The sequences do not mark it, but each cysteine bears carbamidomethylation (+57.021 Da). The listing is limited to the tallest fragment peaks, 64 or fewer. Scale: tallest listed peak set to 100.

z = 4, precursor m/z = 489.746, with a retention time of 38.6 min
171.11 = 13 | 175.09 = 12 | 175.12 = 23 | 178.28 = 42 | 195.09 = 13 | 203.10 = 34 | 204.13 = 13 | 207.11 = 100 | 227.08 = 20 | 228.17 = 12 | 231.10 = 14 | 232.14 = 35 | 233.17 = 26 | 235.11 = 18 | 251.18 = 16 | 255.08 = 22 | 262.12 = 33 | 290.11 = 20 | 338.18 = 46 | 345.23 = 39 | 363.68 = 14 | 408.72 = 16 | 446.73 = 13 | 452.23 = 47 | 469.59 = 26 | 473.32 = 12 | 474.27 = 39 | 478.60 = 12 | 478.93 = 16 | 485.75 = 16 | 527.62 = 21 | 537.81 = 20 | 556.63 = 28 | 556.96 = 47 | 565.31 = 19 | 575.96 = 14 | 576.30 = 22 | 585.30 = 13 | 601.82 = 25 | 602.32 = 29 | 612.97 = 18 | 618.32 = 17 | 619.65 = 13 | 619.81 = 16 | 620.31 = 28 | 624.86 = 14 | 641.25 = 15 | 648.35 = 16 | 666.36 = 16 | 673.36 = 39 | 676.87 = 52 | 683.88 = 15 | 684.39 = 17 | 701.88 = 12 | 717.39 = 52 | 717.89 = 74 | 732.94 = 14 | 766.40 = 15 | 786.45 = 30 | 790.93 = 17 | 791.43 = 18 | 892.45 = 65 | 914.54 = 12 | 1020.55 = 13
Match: TEGHESLCQKLAQEIGR (secure)
Elemental formula: C80H134N26O29S
Bond coverage: 13 of 16
Stretches of unproven order: T1-E2, G3-H4, C8-Q9
Annotation: 175.12 is y1 | 203.10 is a2 | 231.10 is b2 | 232.14 is y2 | 345.23 is y3 | 474.27 is y4 | 575.96 is y15^3+ | 576.30 is y15^3+ M+1 | 585.30 is y5-NH3 | 601.82 is y10^2+ | 602.32 is y5 | 641.25 is b6 | 673.36 is y6 | 701.88 is y12^2+ | 766.40 is y13^2+ | 786.45 is y7 | 914.54 is y8

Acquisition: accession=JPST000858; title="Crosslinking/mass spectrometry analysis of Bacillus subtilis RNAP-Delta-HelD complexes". Recorded for this sample: organism: Bacillus subtilis; material: purified RNA polymerase complex; genotype: RNAP from helD and rpoE (delta) deletion strain; treatment: HelD added; extract: SEC-enriched crosslinked peptides; fraction: SEC fraction 10. Digestion protease: trypsin. Spectrometer: Orbitrap Fusion Lumos.